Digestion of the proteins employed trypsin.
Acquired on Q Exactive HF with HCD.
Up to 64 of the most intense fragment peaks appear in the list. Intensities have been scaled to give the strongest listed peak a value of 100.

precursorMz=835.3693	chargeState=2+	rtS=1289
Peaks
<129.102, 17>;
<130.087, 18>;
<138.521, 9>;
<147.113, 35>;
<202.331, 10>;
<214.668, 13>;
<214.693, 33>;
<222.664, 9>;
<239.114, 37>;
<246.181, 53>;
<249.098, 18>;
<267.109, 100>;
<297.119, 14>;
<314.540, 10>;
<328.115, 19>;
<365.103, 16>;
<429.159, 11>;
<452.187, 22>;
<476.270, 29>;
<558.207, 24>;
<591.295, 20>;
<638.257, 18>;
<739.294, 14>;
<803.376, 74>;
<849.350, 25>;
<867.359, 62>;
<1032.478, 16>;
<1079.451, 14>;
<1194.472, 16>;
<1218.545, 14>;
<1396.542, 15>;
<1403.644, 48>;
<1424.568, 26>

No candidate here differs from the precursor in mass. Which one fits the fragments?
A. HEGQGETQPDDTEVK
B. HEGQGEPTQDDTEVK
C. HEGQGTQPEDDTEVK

Option A.

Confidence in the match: secure, 99%
Peak labels:
147.113,y1 +K
246.181,y2 +V
476.270,y4 +TE
591.295,y5 +D
803.376,y7 +PD
1032.478,y9 +TQ
1218.545,y11 +GE
1403.644,y13 +GQ
267.109,b2 +HE
452.187,b4 +GQ
638.257,b6 +GE
739.294,b7 +T
867.359,b8 +Q
1079.451,b10 +PD
1194.472,b11 +D
1424.568,b13 +TE
129.102,y1-H2O
130.087,y1-NH3
249.098,b2-H2O
849.350,b8-H2O
239.114,a2
328.115,internal PDD
429.159,internal PDDT
558.207,internal PDDTE